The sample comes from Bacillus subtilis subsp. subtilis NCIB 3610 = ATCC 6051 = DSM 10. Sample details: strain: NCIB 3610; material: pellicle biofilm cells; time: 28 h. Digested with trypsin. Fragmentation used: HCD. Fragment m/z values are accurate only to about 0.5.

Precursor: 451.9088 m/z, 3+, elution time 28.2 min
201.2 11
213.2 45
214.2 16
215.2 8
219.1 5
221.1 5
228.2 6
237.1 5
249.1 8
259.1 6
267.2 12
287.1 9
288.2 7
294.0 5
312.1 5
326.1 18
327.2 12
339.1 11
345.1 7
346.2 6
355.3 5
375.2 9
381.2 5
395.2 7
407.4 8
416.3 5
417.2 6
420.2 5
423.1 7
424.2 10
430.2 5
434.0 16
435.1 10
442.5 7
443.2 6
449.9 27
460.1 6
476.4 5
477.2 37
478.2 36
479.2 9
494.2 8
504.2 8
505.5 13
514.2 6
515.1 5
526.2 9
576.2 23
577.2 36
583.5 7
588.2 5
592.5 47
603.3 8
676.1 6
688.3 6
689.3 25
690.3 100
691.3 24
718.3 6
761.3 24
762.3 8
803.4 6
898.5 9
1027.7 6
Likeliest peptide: GIGVEHASVESIR - 0.99
Modifications: none; Molecular formula: C57H96N18O20; Calculated mass: 1352.7048 Da; Bond coverage: 9 of 12; Protein's organism: Bacillus subtilis; Observed mass: 1352.705 Da; Residues the ladder does not order: G1-I2, S11-R13
Labelled peaks:
| m/z | ion |
|---|---|
| 375.2 | y3 |
| 504.2 | y4 |
| 603.3 | y5 |
| 690.3 | y6 |
| 761.3 | y7 |
| 381.2 | y7++ |
| 898.5 | y8 |
| 449.9 | y8++ |
| 514.2 | y9++ |
| 592.5 | y11++ |
| 228.2 | b3 |
| 691.3 | y6 isotope |
| 762.3 | y7 isotope |